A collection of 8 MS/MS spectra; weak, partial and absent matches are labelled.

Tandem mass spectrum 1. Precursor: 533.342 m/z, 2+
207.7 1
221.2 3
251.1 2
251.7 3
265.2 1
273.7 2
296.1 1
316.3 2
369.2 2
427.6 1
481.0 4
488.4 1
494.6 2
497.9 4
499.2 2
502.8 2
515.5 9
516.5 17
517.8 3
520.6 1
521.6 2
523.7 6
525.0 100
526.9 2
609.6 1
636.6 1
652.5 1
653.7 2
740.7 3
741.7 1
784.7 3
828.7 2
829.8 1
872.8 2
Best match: none found
Measured neutral mass: 1064.669 Da

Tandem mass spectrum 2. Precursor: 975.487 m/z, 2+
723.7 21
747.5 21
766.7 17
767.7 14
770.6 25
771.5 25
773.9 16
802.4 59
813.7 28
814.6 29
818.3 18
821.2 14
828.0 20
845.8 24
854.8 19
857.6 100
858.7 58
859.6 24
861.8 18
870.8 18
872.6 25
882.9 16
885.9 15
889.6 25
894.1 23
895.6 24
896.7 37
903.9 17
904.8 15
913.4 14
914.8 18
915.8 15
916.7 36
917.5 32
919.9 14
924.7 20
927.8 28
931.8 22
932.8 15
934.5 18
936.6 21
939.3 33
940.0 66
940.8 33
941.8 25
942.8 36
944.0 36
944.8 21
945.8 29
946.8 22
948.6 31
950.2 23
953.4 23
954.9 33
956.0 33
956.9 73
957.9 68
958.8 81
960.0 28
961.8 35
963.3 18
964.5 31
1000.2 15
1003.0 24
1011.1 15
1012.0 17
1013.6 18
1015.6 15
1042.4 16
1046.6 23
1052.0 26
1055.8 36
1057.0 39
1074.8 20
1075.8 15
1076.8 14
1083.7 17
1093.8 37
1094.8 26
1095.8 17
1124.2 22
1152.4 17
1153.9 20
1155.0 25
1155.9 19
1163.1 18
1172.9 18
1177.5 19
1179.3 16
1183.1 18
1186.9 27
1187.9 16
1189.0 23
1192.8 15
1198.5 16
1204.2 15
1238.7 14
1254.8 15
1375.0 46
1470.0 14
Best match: M[Oxidation]ISADDFVVVSPDVGGVAR
Confidence: outside chance, 35%
Measured neutral mass: 1948.959 Da
Annotated peaks: y8 = 770.6, y9 = 857.6, y10 = 956.9, y11 = 1055.8, y12 = 1155.0, y16²⁺ = 802.4, b8 = 895.6, b10 = 1093.8, y9 iso1 = 858.7, b10 iso1 = 1094.8, y12 iso1 = 1155.9

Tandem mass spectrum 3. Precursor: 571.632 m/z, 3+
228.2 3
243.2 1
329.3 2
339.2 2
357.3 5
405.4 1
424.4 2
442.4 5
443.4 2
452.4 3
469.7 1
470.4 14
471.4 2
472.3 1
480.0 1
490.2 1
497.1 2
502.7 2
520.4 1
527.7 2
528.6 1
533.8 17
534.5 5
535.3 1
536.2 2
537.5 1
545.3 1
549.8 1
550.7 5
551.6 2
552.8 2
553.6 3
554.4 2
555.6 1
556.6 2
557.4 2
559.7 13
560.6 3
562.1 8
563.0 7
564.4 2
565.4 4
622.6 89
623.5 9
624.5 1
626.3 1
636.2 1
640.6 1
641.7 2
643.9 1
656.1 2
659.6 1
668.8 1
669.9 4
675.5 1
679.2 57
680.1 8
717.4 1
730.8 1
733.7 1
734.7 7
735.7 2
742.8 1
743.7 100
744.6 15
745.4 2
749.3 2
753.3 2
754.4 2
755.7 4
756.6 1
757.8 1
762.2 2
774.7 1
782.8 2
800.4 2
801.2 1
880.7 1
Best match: GGIELPNEASVDDLKR
Confidence: probable, 85%
Monoisotopic mass: 1711.8741 Da | Matched intensity: 62% | Backbone bonds with an ion: 5 of 15 | Measured neutral mass: 1711.874 Da
Annotated peaks: y11²⁺ = 622.6, y12²⁺ = 679.2, y13²⁺ = 743.7, y14³⁺ = 533.8, b3 = 228.2, b4 = 357.3, b5 = 470.4, b11²⁺ = 534.5, b5 iso1 = 471.4

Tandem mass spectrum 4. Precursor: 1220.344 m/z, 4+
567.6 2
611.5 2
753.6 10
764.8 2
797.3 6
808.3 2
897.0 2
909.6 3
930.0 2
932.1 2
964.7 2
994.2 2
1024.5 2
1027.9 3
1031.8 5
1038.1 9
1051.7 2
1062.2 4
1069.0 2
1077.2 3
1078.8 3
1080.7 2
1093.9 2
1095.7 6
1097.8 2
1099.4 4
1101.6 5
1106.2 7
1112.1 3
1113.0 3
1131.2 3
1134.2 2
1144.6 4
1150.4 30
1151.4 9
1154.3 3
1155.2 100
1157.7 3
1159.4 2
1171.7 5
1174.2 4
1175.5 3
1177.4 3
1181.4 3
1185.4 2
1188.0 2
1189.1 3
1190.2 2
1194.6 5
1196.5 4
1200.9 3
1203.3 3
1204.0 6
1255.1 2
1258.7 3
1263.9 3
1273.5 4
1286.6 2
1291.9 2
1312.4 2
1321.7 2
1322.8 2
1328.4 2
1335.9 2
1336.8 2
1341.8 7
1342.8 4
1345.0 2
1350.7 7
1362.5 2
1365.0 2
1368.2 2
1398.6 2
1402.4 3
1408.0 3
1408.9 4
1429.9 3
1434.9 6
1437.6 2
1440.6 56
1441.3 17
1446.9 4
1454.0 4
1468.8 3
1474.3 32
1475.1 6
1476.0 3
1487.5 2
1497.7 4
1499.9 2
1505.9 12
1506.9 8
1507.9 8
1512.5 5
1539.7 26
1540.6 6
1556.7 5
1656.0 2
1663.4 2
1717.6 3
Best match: unidentified
Measured neutral mass: 4877.347 Da

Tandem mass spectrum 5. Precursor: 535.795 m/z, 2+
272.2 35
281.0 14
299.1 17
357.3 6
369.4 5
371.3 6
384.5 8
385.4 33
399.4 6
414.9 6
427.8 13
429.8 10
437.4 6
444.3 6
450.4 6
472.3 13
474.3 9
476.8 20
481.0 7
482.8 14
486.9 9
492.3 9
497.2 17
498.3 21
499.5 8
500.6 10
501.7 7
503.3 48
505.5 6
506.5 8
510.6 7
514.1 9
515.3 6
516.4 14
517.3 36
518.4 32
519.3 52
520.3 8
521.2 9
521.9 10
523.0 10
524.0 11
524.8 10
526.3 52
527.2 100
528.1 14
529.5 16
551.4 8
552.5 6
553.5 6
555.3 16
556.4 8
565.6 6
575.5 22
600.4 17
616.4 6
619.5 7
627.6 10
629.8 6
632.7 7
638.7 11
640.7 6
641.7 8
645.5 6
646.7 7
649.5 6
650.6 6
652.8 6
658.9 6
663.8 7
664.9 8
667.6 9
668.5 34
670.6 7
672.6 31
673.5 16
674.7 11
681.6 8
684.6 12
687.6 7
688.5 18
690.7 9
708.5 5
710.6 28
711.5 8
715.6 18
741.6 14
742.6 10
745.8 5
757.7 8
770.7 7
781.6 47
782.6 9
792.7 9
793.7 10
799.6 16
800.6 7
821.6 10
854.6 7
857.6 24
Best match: ESLGGEIIPR
Confidence: probable, 90%
Monoisotopic mass: 1069.5768 Da | Matched intensity: 27% | Backbone bonds with an ion: 7 of 9 | Measured neutral mass: 1069.575 Da
Annotated peaks: y2 = 272.2, y3 = 385.4, y4 = 498.3, y5 = 627.6, y6 = 684.6, y7 = 741.6, y8 = 854.6, b5 = 444.3, b8 = 799.6, b4-H2O = 369.4, b6-H2O = 555.3, b7-H2O = 668.5, b8-H2O = 781.6, precursor-H2O²⁺ = 527.2, b8-H2O iso1 = 782.6, b8 iso1 = 800.6

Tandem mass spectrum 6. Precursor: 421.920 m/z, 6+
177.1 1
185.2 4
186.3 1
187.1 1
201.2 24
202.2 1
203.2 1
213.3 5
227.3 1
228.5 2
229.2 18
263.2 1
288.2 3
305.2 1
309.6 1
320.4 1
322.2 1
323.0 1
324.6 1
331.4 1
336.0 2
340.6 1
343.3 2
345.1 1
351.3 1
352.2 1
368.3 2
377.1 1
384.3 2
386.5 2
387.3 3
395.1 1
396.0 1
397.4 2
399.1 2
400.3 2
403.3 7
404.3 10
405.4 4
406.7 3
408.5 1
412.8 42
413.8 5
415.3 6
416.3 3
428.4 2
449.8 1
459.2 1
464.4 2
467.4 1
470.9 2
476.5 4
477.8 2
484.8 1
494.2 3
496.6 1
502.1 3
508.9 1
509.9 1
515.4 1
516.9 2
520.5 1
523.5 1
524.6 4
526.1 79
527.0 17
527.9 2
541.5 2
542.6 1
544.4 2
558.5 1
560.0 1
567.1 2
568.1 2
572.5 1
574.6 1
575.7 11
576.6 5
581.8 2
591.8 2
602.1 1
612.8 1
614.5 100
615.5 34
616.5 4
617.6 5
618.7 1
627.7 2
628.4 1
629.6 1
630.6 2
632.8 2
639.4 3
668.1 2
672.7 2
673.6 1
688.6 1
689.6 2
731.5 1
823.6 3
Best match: no reliable match
Measured neutral mass: 2525.476 Da

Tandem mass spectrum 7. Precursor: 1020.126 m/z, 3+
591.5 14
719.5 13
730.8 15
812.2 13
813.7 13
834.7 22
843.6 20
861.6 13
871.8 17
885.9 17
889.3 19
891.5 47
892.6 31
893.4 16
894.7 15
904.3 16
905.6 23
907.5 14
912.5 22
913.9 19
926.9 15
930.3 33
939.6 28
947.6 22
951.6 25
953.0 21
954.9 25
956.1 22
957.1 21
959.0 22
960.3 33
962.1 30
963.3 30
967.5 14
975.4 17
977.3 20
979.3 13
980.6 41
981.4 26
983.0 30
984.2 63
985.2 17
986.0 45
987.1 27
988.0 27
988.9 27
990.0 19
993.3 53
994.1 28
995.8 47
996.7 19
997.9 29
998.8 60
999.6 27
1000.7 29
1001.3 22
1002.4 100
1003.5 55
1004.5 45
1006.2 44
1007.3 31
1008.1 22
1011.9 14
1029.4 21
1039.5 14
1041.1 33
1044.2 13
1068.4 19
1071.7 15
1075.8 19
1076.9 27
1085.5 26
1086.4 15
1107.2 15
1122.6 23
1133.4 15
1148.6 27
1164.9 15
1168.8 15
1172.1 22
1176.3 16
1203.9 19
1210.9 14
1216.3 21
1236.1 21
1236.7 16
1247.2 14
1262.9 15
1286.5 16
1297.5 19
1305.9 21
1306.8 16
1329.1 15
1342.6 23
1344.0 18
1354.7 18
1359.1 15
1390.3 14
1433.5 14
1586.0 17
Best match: not identified
Measured neutral mass: 3057.356 Da

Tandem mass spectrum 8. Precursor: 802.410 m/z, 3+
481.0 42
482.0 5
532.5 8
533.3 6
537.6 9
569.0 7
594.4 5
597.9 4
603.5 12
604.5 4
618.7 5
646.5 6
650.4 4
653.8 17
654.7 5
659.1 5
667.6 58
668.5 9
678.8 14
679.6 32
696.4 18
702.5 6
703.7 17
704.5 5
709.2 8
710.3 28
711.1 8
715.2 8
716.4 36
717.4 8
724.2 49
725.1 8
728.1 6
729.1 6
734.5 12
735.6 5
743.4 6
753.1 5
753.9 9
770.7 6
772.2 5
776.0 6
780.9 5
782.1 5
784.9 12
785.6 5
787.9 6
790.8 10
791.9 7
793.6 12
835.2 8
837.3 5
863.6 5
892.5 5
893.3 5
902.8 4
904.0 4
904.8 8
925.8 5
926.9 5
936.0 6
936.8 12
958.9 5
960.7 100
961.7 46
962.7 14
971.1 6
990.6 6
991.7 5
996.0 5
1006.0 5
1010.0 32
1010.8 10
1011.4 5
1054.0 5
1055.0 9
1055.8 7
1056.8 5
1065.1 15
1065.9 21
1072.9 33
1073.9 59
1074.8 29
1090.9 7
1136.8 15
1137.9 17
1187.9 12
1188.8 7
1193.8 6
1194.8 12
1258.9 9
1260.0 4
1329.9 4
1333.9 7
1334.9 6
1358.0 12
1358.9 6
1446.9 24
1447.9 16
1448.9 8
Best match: no peptide assigned
Measured neutral mass: 2404.208 Da

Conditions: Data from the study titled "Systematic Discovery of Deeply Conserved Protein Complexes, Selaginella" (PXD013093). Sample from Selaginella moellendorffii. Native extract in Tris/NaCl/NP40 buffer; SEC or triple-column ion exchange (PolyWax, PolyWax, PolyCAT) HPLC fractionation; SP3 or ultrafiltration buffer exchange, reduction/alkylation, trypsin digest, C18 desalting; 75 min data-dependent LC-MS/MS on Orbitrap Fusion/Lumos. Digestion enzyme: trypsin. For these measurements the instrument was Orbitrap Fusion Lumos. The fragment scans are low resolution (about ±0.5 m/z).